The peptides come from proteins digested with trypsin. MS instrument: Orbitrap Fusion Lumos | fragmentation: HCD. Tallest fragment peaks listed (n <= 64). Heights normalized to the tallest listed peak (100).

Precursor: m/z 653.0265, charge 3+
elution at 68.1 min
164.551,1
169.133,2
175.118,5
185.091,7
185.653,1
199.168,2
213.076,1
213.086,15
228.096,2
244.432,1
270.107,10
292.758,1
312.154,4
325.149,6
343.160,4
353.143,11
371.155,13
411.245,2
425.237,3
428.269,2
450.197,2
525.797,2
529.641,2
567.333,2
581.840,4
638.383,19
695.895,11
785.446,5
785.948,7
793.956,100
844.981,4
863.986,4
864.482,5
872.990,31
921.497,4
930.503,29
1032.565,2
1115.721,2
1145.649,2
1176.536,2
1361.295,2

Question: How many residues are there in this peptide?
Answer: It contains 18 residues.

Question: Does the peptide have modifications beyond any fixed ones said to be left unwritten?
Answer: No.

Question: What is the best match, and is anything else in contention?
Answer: PDGTPVDIILNTHGVPRR
ID confidence: very strong

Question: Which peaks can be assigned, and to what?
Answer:
- 175.118: y1+
- 185.091: a2+
- 213.086: b2+
- 270.107: b3+
- 312.154: int. PVD
- 343.160: a4+
- 353.143: b4-H2O+
- 371.155: b4+
- 411.245: y3-NH3+
- 425.237: int. PVDI
- 428.269: y3+
- 450.197: b5-H2O+
- 567.333: y5-NH3+
- 581.840: y10++
- 638.383: y11++
- 695.895: y12++
- 785.446: y14-NH3++
- 785.948: y14-NH3++ isotope
- 793.956: y14++
- 863.986: y16-H2O++
- 864.482: y16-NH3++
- 872.990: y16++
- 921.497: y17-H2O++
- 930.503: y17++
- 1032.565: y9-NH3+
- 1145.649: y10-NH3+

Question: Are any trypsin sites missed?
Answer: Yes: after R17 (1 in all).

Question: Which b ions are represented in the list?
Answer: b2, b3 and b4.

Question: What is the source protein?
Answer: DNA-directed RNA polymerase subunit beta (rpoB, P60281), residues 899 to 916.

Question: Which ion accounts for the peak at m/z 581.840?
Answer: mz=581.840; ion=y10++; description=the last 10 residues (ILNTHGVPRR), charge 2+